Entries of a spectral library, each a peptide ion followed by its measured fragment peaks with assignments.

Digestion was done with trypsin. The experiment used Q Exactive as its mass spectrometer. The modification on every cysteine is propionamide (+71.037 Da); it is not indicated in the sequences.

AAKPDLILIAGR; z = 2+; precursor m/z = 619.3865
(101.071 143)
(104.053 126)
(110.072 429)
(115.087 274) a2
(119.050 186)
(120.081 976)
(129.102 9999)
(130.066 231)
(130.087 190)
(136.076 2362)
(143.082 162) b2
(143.118 143)
(147.113 316)
(157.134 608)
(158.093 186) y1-NH3
(159.092 670)
(170.060 180)
(171.114 129)
(175.120 916) y1
(185.129 575)
(191.118 711)
(197.129 146)
(200.140 1108)
(201.088 160)
(201.124 215)
(213.087 529)
(219.114 463)
(229.118 185)
(232.141 167) y2
(233.093 337)
(234.145 316)
(251.103 509)
(254.151 167) b3-NH3
(255.145 154)
(271.177 190) b3
(279.097 409)
(285.088 165)
(286.148 173) y3-NH3
(303.177 312) y3
(326.172 701) int(PDL)
(348.156 238)
(411.261 155)
(416.263 371) y4
(439.257 319) int(PDLI)
(448.230 328)
(476.264 141)
(484.299 193) y9(2+)
(488.286 137)
(529.347 783) y5
(539.838 185) y10-NH3(2+)
(548.348 798) y10(2+)
(552.341 277) int(PDLIL)
(589.347 178)
(611.282 362)
(642.431 713) y6
(690.392 293)
(718.376 405)
(719.373 441)
(726.352 635)
(733.415 157)
(739.351 259)
(755.513 1311) y7
(796.374 863)
(817.444 182)
(818.439 275)
(825.425 147)
(827.449 232)
(870.543 648) y8
(873.466 145)
(888.480 193)
(889.482 360)
(940.447 154)
(941.491 236)
(959.441 589)
(967.594 8510) y9
(995.514 189)
(1017.522 150)
(1018.526 231)
(1054.573 229)
(1074.467 381)
Reliability: 99%

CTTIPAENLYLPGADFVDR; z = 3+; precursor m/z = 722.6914
(101.071 507)
(102.055 407) E immonium
(104.017 349)
(110.072 529)
(119.050 185)
(120.081 1587) F immonium
(129.102 1310)
(130.086 340)
(136.076 5629) Y immonium
(147.059 212) a1
(147.113 576)
(155.082 533) int(PG)
(157.097 346)
(159.092 321)
(169.097 424) int(PA)
(173.129 2367)
(175.119 2802) y1
(183.113 335)
(185.092 820) int(TT-H2O)
(185.166 400)
(187.072 198) int(AD)
(187.144 359) int(TI-CO)
(200.140 359) int(NL-CO)
(201.124 1731)
(203.103 182) int(TT)
(215.140 285) int(TI)
(217.134 332)
(223.108 384)
(226.082 189) int(EN-H2O)
(226.119 574) int(PGA)
(228.134 385) int(NL)
(229.155 2373)
(232.140 196)
(244.093 559) int(EN)
(245.129 506)
(249.160 494)
(261.158 185)
(276.102 525) b2
(284.161 328)
(296.197 310)
(298.140 705) int(PAE)
(298.176 474)
(341.143 448)
(359.139 1086) b3-H2O
(367.196 712)
(377.149 523) b3
(385.208 958)
(391.200 443) int(NLY)
(394.184 471)
(412.182 1847) int(PAEN)
(438.715 2912) y8(2+)
(472.223 779) b4-H2O
(490.233 953) b4
(497.272 202)
(507.748 503)
(525.268 1222) int(PAENL)
(536.283 1964) y4
(565.309 432)
(587.284 205) b5
(629.297 394)
(643.311 344)
(651.313 420) y5
(652.340 1456)
(658.323 357) b6
(671.306 380)
(688.329 392) int(PAENLY)
(719.353 557)
(719.858 1041)
(765.438 717)
(766.427 563)
(769.359 192) b7-H2O
(779.370 2171) y7
(781.384 1703) y14-H2O(2+)
(785.381 784)
(787.374 768) b7
(858.409 211) y8-H2O
(859.399 363) y8-NH3
(876.422 9999) y8
(883.402 467) b8-H2O
(884.398 473) b8-H2O isotope
(896.411 204)
(897.429 358)
(901.409 1826) b8
(914.452 184)
(928.455 3579)
(989.508 1600) y9
(996.477 462) b9-H2O
(1014.500 687) b9
(1041.542 975)
(1079.490 306)
(1080.495 485)
(1095.586 332)
(1108.566 357)
(1142.585 999)
(1152.572 1306) y10
(1153.561 983)
(1194.562 209)
(1243.634 904)
(1437.691 483)
(1438.692 652)
Reliability: 99%

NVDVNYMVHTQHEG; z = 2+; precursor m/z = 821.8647
(101.071 402) Q immonium
(110.072 3071) H immonium
(127.087 854)
(129.103 638)
(136.076 1159) Y immonium
(141.102 1703)
(147.113 518)
(169.097 2793)
(169.133 484)
(175.119 1185)
(186.124 9999) a2
(187.072 560) y2-H2O
(187.108 1084) int(VD-CO)
(197.092 848) b2-NH3
(203.103 829)
(212.103 436) int(TQ-H2O)
(214.119 7060) b2
(215.103 790) int(VD)
(230.114 370) int(TQ)
(233.095 366)
(235.120 622)
(239.114 504) int(HT)
(246.181 346)
(249.099 400) int(HE-H2O)
(250.156 400)
(267.109 707) int(HE)
(268.166 675)
(269.106 362)
(270.109 543)
(278.114 502) int(NY)
(295.090 396)
(311.136 478) b3-H2O
(312.119 1174) b3-NH3
(325.188 942)
(329.146 6664) b3
(342.140 2191) y3
(343.148 334)
(367.172 964) int(HTQ)
(369.223 369)
(373.148 405)
(391.158 376)
(396.225 716)
(400.220 373) a4
(409.155 411) int(NYM)
(428.215 824) b4
(438.198 506)
(452.191 405) y4-H2O
(453.178 572) y4-NH3
(470.203 536) y4
(479.269 344)
(492.208 675) int(DVNY)
(496.214 435) int(TQHE)
(497.281 460)
(504.233 454) int(HTQH)
(508.217 378)
(524.304 798)
(542.260 395) b5
(571.247 1650) y5
(572.829 1194)
(608.262 434) y10(2+)
(626.811 415)
(627.314 467)
(633.276 683)
(645.287 411)
(666.331 413)
(675.340 684)
(685.755 425)
(688.287 362)
(690.297 914) y6-H2O
(691.288 388)
(692.307 370)
(699.754 365)
(705.323 612) b6
(708.307 4130) y6
(715.320 346) y12(2+)
(732.336 381)
(746.326 507)
(772.366 361)
(804.397 388)
(807.376 1706) y7
(813.383 335)
(859.375 392)
(874.387 404)
(938.415 1902) y8
(950.554 530)
(960.422 354)
(1047.597 897)
(1101.479 1444) y9
(1115.545 537)
(1140.497 433)
(1144.650 3674)
(1197.517 443) y10-H2O
(1198.515 562) y10-H2O isotope
(1215.521 2092) y10
(1225.537 393)
(1226.510 443)
(1245.701 770)
(1314.588 721) y11
(1412.599 427) y12-NH3
(1429.620 1680) y12
Reliability: 90%

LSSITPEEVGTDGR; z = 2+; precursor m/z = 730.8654
(101.072 1189)
(102.056 868) E immonium
(110.072 1822)
(115.087 1308)
(120.081 1173)
(129.103 2257)
(130.087 956)
(136.076 1645)
(141.102 1689)
(147.077 667)
(147.113 2065)
(154.098 1061)
(155.081 1335)
(157.134 1315)
(169.097 2666)
(171.113 861)
(172.108 1096)
(173.129 1464) a2
(175.119 4153) y1
(182.092 1367)
(183.113 1264) b2-H2O
(185.129 890)
(186.087 660)
(187.072 998)
(197.129 704)
(198.123 855)
(199.108 628)
(200.103 608)
(201.123 2914) b2
(215.139 1449)
(216.098 557)
(226.119 2627)
(228.135 990)
(229.118 1892)
(230.116 615)
(232.141 2319) y2
(240.134 1831)
(242.151 665)
(244.166 1718)
(252.134 1018)
(258.109 577)
(260.198 569)
(270.145 3085) b3-H2O
(283.142 1168)
(286.139 1090) int(EVG)
(288.157 842) b3
(297.155 901)
(302.100 1031)
(302.171 628) int(SIT)
(315.167 753)
(327.167 708)
(341.219 6984)
(353.182 753)
(358.160 671) int(EEV)
(371.191 1455)
(383.234 642) b4-H2O
(404.227 1476)
(471.246 685)
(480.225 1560) y9(2+)
(505.239 1157) y5
(516.318 2456)
(519.245 802)
(560.241 602)
(573.279 572)
(583.333 599)
(604.307 826) y6
(612.796 628)
(613.299 855)
(618.328 630)
(621.804 1119) y12-H2O(2+)
(630.315 2043)
(630.817 2212) y12(2+)
(638.327 1749)
(691.865 636)
(712.349 701)
(713.374 1116)
(721.357 967)
(733.356 1591) y7
(862.383 667) y8
(878.451 959)
(945.436 1112)
(946.441 1402)
(949.493 757)
(950.479 730)
(959.444 9999) y9
(976.485 665)
(977.489 1627)
(1016.469 797)
(1017.505 767)
(1033.510 1204)
(1034.513 3644)
(1045.504 747)
(1060.493 3580) y10
(1107.548 1448)
(1145.537 561)
(1173.559 674)
(1178.595 832)
(1231.567 583)
(1259.630 1982)
(1260.623 2370) y12
Reliability: 99%

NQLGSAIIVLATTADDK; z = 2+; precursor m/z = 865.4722
(101.071 505) Q immonium
(110.071 761)
(115.050 477)
(120.081 1278)
(129.066 229)
(129.102 678) y1-H2O
(130.086 273) y1-NH3
(132.077 4431)
(136.076 1265)
(147.113 831) y1
(158.093 237)
(159.092 196)
(171.113 197) int(LG)
(175.119 2977)
(183.149 1188)
(184.072 469)
(185.129 196) int(AI)
(185.165 192) int(IV-CO)
(186.087 225)
(197.128 247)
(198.087 500)
(199.180 191)
(201.124 261)
(209.056 1016)
(210.123 180)
(211.144 1372)
(212.103 196)
(213.159 274) int(IV)
(215.114 646) a2
(215.137 180)
(218.012 1211)
(225.098 534) b2-H2O
(225.123 190)
(226.082 3832) b2-NH3
(229.117 186)
(242.150 435) int(QL)
(243.109 9999) b2
(262.140 870) y2
(297.158 190)
(298.141 420)
(304.290 209)
(306.159 187)
(311.173 756)
(321.155 246)
(326.245 231) int(IIV)
(327.166 216)
(329.182 843) int(LGSA)
(338.182 267) b3-H2O
(339.166 878) b3-NH3
(356.194 3494) b3
(357.193 258)
(359.158 198) y3-H2O
(364.132 1211)
(377.168 624) y3
(378.177 205)
(386.204 211) int(QLGS)
(396.187 679) b4-NH3
(397.282 266) int(AIIV)
(413.216 534) b4
(414.272 218)
(422.202 215)
(428.249 211)
(442.267 589)
(448.201 795) y4
(463.201 584)
(500.245 207) b5
(519.226 447)
(523.329 226)
(536.247 578)
(537.234 544)
(541.334 717)
(549.253 1472) y5
(553.273 866) b6-H2O
(554.264 568)
(555.349 248)
(571.285 497) b6
(636.414 202)
(650.303 2066) y6
(654.415 539)
(667.339 720) b7-NH3
(684.366 422) b7
(686.878 847)
(721.335 2498) y7
(826.481 189)
(834.423 3079) y8
(847.443 460)
(933.489 2987) y9
(991.522 196)
(1046.575 3458) y10
(1159.658 2075) y11
(1162.614 557)
(1230.695 1597) y12
(1317.732 992) y13
(1318.718 555)
(1356.740 229) y14-H2O
(1372.757 476)
(1374.752 3445) y14
(1415.756 220)
(1469.814 217) y15-H2O
(1487.836 1984) y15
Reliability: 99%

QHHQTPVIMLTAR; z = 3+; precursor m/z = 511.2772
(101.071 2065) a1
(102.056 1416)
(104.053 1749) M immonium
(110.072 4548) H immonium
(115.087 526)
(116.071 474)
(120.081 5302)
(129.102 1938)
(130.086 1034)
(133.061 1171)
(136.076 4379)
(145.097 5668)
(147.059 464)
(147.113 1623)
(155.082 563)
(155.118 497)
(156.077 483)
(157.134 3379)
(158.093 1161) y1-NH3
(159.077 926)
(169.134 4401)
(173.056 591)
(173.092 3095)
(175.119 5722) y1
(185.128 2805)
(190.083 514)
(191.119 457)
(197.128 1839)
(200.139 455)
(217.137 1996)
(237.124 509)
(245.132 1272)
(248.115 1160) b2-H2O
(249.097 471) b2-NH3
(249.160 1226)
(266.125 1218) b2
(283.140 1328)
(284.124 1509)
(285.132 2176)
(285.628 496)
(294.180 544)
(298.638 1037)
(307.644 956) b5-H2O(2+)
(308.141 445)
(330.178 1184) y3-NH3
(334.157 1180)
(334.651 530)
(343.162 2798)
(347.205 3100) y3
(356.171 2191) b6-H2O(2+)
(356.667 564)
(372.200 476)
(385.174 1089) b3-H2O
(386.155 489) b3-NH3
(391.707 526)
(398.165 1777)
(400.713 1169)
(403.184 1137) b3
(404.711 1756)
(406.203 544)
(416.176 1215)
(416.261 1455)
(430.231 6352)
(460.289 5751) y4
(501.768 550)
(502.273 887)
(545.304 1560)
(563.294 534)
(570.257 1004)
(571.240 576)
(585.252 528)
(588.269 454)
(591.329 9999) y5
(593.327 487)
(596.271 495)
(597.258 1201)
(602.308 525)
(614.284 1239) b5-H2O
(615.268 1969) b5-NH3
(616.345 2219)
(632.295 1164) b5
(671.346 1282)
(674.384 1003)
(689.343 2383)
(699.296 478)
(704.413 8246) y6
(728.398 1002)
(743.405 482)
(744.397 550)
(745.388 445)
(803.479 1492) y7
(810.397 1307) b7-H2O
(811.382 1675) b7-NH3
(828.415 1008) b7
(832.427 563)
(836.413 3679)
(847.470 1046)
(848.449 1734)
(900.523 2174)
(907.455 2291)
Reliability: 99%